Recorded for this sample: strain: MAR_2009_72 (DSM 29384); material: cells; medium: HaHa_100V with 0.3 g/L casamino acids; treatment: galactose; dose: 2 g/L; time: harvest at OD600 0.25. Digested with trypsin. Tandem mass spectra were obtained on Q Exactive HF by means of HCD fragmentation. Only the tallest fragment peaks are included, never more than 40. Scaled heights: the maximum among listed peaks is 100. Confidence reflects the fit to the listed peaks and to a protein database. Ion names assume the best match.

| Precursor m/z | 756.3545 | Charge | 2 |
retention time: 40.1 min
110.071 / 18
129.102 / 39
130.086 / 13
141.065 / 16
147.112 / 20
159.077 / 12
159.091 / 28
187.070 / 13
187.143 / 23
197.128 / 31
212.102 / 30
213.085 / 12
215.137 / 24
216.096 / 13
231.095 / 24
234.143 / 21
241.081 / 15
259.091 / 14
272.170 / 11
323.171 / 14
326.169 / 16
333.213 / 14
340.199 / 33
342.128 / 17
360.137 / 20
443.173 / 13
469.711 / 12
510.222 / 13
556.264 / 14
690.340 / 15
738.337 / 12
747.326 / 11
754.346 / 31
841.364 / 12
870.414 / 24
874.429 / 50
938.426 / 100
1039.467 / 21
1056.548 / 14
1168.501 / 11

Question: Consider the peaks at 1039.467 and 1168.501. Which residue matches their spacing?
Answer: gap=129.034; residue=glutamate (E); residue mass=129.043

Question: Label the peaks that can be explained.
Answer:
  129.102 y1-H2O
  130.086 y1-NH3
  147.112 y1
  187.143 a2
  197.128 b2-H2O
  213.085 internal-TE-H2O
  215.137 b2
  231.095 internal-TE
  241.081 internal-EE-H2O
  259.091 internal-EE
  326.169 b3-H2O
  342.128 internal-TEE-H2O
  360.137 internal-TEE
  469.711 y8++
  510.222 y4
  556.264 b5-H2O
  690.340 y6-CH4SO
  747.326 p-H2O++
  754.346 y6
  841.364 y7
  874.429 y8-CH4SO
  938.426 y8
  1039.467 y9
  1168.501 y10

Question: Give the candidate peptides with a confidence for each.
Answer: LTEETPSPFM(ox)TDK (0.90)

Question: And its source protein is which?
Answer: Biotin carboxylase (SAMN05192540_1047, A0A1H4KRU4, Maribacter dokdonensis), residues 238 to 250 (other genes whose proteins hold it: 1).

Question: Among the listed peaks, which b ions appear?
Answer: b2.

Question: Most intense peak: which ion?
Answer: You are looking at y8 at m/z 938.426, which corresponds to the last 8 residues (PSPFMTDK), charge 1+.

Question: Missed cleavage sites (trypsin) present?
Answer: Zero missed sites.